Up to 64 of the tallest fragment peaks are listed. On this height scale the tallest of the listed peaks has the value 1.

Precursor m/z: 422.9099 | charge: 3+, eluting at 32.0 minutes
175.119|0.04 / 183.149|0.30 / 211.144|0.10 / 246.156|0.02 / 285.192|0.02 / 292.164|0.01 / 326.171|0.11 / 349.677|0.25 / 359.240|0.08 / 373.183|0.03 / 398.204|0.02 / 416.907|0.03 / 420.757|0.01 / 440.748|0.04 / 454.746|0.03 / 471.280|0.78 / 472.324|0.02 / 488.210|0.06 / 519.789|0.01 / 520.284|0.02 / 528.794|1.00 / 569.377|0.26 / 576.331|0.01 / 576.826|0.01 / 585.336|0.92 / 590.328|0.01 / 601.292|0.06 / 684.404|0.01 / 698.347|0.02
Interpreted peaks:
528.794: y9++
585.336: y10++
471.280: y8++
183.149: a2
569.377: y5
349.677: b6++
326.171: b3
211.144: b2
359.240: y3
488.210: internal DTRD
175.119: y1
373.183: internal DTR
416.907: p-H2O+++
454.746: b8++
246.156: y2
285.192: y5++
520.284: y9-NH3++
398.204: b7++
698.347: b6
472.324: y4
519.789: y9-H2O++
420.757: y7++
684.404: y6
576.826: y10-NH3++
292.164: b5++
576.331: y10-H2O++
First choice: PLDTRDPLLAR
Est. probability: 99%
Modifications: none
Elemental formula: C55H95N17O17
Cleavages seen: 10 of 10
Residues the ladder does not order: none

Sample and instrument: Recorded for this sample: run type: standard. Frag. method: HCD. Material: synthetic peptides.